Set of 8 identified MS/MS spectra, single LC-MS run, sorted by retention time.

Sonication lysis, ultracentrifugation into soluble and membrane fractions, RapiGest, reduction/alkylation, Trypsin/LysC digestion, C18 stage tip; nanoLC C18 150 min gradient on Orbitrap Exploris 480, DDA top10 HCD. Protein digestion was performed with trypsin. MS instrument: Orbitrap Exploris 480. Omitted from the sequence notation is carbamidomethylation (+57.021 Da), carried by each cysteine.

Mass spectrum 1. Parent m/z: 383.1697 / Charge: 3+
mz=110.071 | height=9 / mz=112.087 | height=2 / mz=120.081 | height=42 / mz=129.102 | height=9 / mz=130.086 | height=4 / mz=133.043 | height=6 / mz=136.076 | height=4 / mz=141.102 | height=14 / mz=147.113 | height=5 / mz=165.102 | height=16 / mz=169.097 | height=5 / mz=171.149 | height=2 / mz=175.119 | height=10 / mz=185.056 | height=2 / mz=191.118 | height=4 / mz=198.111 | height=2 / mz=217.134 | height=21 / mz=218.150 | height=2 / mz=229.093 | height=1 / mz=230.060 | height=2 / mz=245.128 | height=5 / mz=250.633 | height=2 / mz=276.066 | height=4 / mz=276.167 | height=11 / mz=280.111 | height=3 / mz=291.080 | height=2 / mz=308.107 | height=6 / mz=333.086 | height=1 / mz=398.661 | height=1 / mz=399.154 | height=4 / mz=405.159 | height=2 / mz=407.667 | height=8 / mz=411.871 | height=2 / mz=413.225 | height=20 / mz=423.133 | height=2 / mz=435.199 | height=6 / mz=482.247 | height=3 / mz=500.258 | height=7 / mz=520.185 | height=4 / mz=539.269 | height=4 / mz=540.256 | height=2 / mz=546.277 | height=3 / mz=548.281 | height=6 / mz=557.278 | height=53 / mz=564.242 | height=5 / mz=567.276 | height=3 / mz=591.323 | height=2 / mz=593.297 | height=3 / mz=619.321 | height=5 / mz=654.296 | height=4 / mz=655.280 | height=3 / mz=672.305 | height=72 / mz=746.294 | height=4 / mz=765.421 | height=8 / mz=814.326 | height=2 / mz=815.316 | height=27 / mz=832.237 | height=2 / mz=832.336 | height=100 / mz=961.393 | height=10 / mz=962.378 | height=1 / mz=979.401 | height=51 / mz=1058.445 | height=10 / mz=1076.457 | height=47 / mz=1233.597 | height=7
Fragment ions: y1 at 175.119; y2 at 276.167; y3 at 413.225; y4 at 500.258; y4^2 at 250.633; y5 at 557.278; y6 at 672.305; y7 at 832.336; y8 at 979.401; y9 at 1076.457; b2 at 169.097; y3-H2O^2 at 198.111; y4-H2O at 482.247; y5-H2O at 539.269; y5-NH3 at 540.256; y6-H2O at 654.296; y6-NH3 at 655.280; y7-H2O at 814.326; y7-NH3 at 815.316; y7-H2O^2 at 407.667; y8-H2O at 961.393; y8-NH3 at 962.378; y9-H2O at 1058.445; a2 at 141.102; internal PF-CO at 217.134; internal PF at 245.128; internal CD at 276.066; internal FC-CO at 280.111; internal FC at 308.107; internal CDG at 333.086; internal PFC at 405.159; internal FCD at 423.133; internal PFCD at 520.185; H immonium at 110.071; R-NH3 immonium at 112.087; F immonium at 120.081; C(cam) immonium at 133.043
Top hit: APFCDGSHTR
ID confidence: 99%
Lower-ranked matches: -
PTMs: only the fixed ones | Backbone bonds with an ion: 9 of 9 | Neutral mass: 1146.487 Da

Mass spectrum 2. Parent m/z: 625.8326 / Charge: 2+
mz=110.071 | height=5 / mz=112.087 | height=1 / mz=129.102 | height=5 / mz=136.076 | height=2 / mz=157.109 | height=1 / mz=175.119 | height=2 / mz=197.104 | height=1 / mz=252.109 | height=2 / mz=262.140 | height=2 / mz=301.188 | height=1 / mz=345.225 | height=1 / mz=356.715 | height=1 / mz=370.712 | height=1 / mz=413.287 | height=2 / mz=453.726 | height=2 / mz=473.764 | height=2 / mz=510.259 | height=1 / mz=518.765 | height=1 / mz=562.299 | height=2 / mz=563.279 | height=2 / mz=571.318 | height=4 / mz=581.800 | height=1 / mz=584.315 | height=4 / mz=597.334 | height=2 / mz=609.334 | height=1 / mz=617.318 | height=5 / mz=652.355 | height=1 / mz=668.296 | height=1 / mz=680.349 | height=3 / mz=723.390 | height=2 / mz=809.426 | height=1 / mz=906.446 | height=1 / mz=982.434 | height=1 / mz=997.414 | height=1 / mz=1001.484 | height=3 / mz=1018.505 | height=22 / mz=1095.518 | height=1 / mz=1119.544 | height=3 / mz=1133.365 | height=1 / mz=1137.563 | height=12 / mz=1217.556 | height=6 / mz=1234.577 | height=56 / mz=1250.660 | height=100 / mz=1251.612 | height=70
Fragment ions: y1 at 175.119; y3 at 345.225; y5 at 571.318; y7 at 809.426; y10^2 at 597.334; b6 at 680.349; b8 at 906.446; b8^2 at 453.726; b9^2 at 510.259; y1-H2O at 157.109; b2-NH3 at 197.104; a6 at 652.355; precursor-NH3^2 at 617.318; precursor at 1250.660; H immonium at 110.071; R-NH3 immonium at 112.087
Top hit: GREVTHPELGR
ID confidence: 90%
Lower-ranked matches: -
PTMs: none | Backbone bonds with an ion: 6 of 10 | Neutral mass: 1249.651 Da

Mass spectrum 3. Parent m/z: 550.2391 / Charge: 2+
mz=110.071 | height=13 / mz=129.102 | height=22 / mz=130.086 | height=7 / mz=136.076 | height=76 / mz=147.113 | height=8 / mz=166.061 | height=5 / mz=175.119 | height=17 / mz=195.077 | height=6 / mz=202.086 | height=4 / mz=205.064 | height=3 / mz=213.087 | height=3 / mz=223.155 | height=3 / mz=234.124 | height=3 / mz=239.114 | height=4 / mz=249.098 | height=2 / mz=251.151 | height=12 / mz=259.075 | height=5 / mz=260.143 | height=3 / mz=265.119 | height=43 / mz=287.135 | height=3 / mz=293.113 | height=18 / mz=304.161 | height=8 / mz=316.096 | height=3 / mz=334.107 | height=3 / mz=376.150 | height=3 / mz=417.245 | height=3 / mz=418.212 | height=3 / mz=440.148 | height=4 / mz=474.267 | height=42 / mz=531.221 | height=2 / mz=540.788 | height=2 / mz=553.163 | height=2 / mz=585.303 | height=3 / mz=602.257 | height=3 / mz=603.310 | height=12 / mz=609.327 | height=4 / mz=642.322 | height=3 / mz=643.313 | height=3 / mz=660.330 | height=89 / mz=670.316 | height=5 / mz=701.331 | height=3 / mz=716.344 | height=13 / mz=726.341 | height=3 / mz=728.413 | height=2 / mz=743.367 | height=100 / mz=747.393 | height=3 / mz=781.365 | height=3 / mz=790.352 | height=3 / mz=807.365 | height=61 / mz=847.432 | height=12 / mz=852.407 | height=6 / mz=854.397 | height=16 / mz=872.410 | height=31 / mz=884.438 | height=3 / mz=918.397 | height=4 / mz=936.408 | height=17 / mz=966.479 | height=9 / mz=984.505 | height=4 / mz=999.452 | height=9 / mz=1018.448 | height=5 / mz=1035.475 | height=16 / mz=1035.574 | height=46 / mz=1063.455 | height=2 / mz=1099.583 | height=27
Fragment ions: y1 at 175.119; y2 at 304.161; y3 at 417.245; y4 at 474.267; y5 at 603.310; y6 at 660.330; y7 at 807.365; y8 at 936.408; b2 at 293.113; b3 at 440.148; y2-NH3 at 287.135; y5-H2O at 585.303; y6-H2O at 642.322; y7-CH4SO at 743.367; y8-CH4SO at 872.410; y8-H2O at 918.397; b3-CH4SO at 376.150; a2 at 265.119; internal M[Oxidation]G at 205.064; internal EM[Oxidation]G-H2O at 316.096; internal EM[Oxidation]G at 334.107; Y immonium at 136.076
Top hit: YEM[Oxidation]GEGIER
ID confidence: 99%
Lower-ranked matches: -
PTMs: oxidation on M3 | Backbone bonds with an ion: 8 of 8 | Neutral mass: 1098.464 Da

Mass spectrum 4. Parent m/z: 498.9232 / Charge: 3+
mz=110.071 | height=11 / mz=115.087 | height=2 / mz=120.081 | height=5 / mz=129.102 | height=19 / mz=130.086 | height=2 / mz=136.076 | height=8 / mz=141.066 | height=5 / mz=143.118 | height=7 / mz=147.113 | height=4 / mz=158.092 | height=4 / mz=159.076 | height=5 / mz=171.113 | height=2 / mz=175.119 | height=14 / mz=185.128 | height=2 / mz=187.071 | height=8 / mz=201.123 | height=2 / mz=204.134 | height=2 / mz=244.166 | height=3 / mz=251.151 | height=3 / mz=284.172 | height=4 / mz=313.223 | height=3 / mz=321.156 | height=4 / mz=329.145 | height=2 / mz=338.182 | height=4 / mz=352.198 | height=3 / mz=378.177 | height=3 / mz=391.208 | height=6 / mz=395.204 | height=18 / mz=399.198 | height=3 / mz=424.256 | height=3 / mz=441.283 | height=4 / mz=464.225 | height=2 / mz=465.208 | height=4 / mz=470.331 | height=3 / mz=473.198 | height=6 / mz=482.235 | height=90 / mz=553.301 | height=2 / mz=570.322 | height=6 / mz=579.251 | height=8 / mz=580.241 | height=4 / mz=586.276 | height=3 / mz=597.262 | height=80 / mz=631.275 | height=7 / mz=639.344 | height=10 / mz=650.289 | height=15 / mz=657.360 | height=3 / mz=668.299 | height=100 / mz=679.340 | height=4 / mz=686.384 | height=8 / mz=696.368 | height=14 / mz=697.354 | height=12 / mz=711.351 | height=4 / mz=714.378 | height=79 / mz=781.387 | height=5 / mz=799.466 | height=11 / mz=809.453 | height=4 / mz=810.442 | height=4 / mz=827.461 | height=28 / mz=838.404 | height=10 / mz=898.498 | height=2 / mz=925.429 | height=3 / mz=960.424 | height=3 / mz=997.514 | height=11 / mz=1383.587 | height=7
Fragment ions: y1 at 175.119; y2 at 338.182; y3 at 395.204; y4 at 482.235; y5 at 597.262; y6 at 668.299; y7 at 781.387; y8 at 838.404; y9 at 925.429; b3 at 313.223; b4 at 441.283; b5 at 570.322; b6 at 657.360; b7 at 714.378; b8 at 827.461; b9 at 898.498; y1-NH3 at 158.092; y2-NH3 at 321.156; y3-NH3 at 378.177; y4-H2O at 464.225; y4-NH3 at 465.208; y5-H2O at 579.251; y5-NH3 at 580.241; y6-H2O at 650.289; b4-NH3 at 424.256; b5-NH3 at 553.301; b6-H2O at 639.344; b7-H2O at 696.368; b7-NH3 at 697.354; b8-H2O at 809.453; b8-NH3 at 810.442; a7 at 686.384; a8 at 799.466; internal GI-CO at 143.118; internal AD-CO at 159.076; internal GI at 171.113; internal LA at 185.128; internal AD at 187.071; internal AQE at 329.145; Y immonium at 136.076
Top hit: KLAQESGIADSGYR
ID confidence: 99%
Lower-ranked matches: -
PTMs: none | Backbone bonds with an ion: 11 of 13 | Neutral mass: 1493.748 Da

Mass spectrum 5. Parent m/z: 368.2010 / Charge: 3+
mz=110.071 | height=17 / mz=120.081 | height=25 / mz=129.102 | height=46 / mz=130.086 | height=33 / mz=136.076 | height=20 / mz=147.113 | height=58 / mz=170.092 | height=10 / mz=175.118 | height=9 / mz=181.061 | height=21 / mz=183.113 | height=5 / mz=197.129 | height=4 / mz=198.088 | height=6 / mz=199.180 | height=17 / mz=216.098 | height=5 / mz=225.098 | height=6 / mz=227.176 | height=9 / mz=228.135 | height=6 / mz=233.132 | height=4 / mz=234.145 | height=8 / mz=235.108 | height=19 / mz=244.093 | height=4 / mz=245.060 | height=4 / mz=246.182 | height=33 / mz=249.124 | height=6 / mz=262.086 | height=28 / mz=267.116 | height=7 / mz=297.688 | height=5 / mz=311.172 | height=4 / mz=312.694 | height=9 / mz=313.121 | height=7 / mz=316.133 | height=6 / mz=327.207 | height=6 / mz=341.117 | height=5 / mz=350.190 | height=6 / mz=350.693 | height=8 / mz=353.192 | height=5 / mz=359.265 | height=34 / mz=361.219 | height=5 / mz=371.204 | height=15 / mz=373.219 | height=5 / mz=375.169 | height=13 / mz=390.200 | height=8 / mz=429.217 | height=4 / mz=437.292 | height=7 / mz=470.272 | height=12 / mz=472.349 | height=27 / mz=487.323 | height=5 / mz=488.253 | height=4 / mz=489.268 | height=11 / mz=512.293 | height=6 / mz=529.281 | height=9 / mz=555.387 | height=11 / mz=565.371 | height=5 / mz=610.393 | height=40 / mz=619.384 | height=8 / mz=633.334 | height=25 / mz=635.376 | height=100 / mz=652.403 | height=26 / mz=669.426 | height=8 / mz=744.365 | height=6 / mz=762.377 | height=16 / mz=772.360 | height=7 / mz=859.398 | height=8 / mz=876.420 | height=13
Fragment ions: y1 at 147.113; y2 at 234.145; y3 at 371.204; y4 at 470.272; y6 at 762.377; y7 at 876.420; b2 at 227.176; y1-H2O at 129.102; y1-NH3 at 130.086; y3-H2O at 353.192; y6-H2O at 744.365; y7-NH3 at 859.398; a2 at 199.180; H immonium at 110.071; Y immonium at 136.076
Top hit: ILNEYVHSK
ID confidence: 99%
Lower-ranked matches: -
PTMs: none | Backbone bonds with an ion: 6 of 8 | Neutral mass: 1101.581 Da

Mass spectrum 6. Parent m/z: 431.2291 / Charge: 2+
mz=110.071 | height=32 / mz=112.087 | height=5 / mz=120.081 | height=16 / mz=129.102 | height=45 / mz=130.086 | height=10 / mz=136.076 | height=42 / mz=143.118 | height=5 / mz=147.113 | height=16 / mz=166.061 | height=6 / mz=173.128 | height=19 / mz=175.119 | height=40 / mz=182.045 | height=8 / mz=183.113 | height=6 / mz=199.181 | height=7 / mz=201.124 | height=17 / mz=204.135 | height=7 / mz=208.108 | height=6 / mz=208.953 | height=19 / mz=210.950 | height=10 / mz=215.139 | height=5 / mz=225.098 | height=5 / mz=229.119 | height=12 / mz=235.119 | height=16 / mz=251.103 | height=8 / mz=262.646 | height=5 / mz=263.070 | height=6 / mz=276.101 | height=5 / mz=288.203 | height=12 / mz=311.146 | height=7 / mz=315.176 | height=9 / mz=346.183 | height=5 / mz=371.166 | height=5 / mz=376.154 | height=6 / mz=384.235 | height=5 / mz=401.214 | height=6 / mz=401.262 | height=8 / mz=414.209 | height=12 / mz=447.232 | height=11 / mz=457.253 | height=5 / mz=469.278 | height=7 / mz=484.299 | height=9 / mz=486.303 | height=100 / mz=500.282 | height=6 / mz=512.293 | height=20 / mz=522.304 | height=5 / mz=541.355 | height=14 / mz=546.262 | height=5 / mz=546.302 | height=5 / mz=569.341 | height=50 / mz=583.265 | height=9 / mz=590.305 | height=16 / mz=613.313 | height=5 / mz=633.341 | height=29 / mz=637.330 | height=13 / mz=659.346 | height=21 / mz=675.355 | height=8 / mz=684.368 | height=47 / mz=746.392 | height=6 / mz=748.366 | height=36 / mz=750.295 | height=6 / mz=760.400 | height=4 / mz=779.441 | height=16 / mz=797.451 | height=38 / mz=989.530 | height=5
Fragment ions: y1 at 175.119; y2 at 288.203; y4 at 486.303; y5 at 633.341; y6 at 748.366; b2 at 229.119; b3 at 376.154; y4-NH3 at 469.278; y5-CH4SO at 569.341; y6-CH4SO at 684.368; a2 at 201.124; R-NH3 immonium at 112.087
Top hit: LDM[Oxidation]PTIR
ID confidence: 98%
Lower-ranked matches: -
PTMs: oxidation on M3 | Backbone bonds with an ion: 5 of 6 | Neutral mass: 860.444 Da

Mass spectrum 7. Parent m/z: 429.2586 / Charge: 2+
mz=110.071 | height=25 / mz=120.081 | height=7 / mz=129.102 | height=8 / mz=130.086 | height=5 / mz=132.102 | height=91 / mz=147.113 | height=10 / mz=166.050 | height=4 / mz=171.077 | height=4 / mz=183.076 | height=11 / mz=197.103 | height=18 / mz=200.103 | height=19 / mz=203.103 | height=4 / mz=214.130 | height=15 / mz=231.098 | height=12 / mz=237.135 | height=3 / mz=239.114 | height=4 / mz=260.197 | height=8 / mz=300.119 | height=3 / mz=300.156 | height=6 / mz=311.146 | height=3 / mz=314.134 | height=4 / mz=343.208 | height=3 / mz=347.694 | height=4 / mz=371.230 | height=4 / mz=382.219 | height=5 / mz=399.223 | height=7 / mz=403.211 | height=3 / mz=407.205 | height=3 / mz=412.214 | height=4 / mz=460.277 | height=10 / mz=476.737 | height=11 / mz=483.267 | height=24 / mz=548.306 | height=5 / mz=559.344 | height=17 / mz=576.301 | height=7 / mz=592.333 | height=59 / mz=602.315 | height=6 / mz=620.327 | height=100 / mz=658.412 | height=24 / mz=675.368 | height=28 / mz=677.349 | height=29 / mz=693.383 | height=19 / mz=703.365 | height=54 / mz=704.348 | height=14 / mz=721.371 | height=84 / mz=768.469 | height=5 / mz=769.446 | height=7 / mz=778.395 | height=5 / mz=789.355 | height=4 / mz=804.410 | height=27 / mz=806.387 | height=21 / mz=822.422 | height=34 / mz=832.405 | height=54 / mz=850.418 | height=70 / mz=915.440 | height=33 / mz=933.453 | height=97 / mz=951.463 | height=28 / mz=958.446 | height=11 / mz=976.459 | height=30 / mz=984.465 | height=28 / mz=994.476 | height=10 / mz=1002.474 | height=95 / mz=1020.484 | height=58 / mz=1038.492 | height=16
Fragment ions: y1 at 147.113; y2 at 260.197; y4 at 460.277; y5 at 559.344; y6 at 658.412; b2 at 200.103; y1-H2O at 129.102; y1-NH3 at 130.086; y3-H2O at 371.230; y7-NH3 at 769.446; b2-NH3 at 183.076
Top hit: AQVVAEIK
ID confidence: 90%
Lower-ranked matches: -
PTMs: none | Backbone bonds with an ion: 5 of 7 | Neutral mass: 856.503 Da

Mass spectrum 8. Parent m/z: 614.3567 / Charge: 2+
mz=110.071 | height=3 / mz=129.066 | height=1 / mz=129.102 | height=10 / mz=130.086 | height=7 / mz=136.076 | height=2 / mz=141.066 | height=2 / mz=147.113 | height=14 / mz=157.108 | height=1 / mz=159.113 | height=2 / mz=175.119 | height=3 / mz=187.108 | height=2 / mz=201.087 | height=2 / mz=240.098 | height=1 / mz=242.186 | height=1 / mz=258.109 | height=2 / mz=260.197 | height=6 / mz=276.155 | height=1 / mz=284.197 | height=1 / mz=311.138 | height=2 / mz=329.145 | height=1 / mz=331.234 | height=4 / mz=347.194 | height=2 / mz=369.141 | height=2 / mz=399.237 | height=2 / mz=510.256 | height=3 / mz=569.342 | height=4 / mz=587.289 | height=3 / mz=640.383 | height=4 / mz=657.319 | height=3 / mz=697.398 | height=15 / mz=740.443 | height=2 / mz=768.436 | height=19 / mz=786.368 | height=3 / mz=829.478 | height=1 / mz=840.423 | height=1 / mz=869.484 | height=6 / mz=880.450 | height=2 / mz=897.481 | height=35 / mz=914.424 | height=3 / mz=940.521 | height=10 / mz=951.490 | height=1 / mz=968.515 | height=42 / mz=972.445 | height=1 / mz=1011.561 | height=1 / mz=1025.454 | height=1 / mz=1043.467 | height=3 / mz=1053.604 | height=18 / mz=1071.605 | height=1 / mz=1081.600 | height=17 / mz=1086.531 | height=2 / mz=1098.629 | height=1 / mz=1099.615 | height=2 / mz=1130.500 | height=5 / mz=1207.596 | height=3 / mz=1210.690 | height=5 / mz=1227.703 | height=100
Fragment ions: y1 at 147.113; y2 at 260.197; y3 at 331.234; y9 at 829.478; y11 at 1071.605; b3 at 399.237; b5 at 569.342; b6 at 640.383; b7 at 697.398; b8 at 768.436; b9 at 897.481; b10 at 968.515; b11 at 1081.600; y1-H2O at 129.102; y1-NH3 at 130.086; y2-H2O at 242.186; b9-NH3 at 880.450; b10-NH3 at 951.490; a8 at 740.443; a9 at 869.484; a10 at 940.521; a11 at 1053.604; precursor at 1227.703; internal AG at 129.066; internal EA at 201.087; internal GAE-H2O at 240.098; internal GAE at 258.109; internal AGAE at 329.145
Top hit: RIEAVAGAEALK
ID confidence: 99%
Lower-ranked matches: -
PTMs: none | Backbone bonds with an ion: 9 of 11 | Neutral mass: 1226.699 Da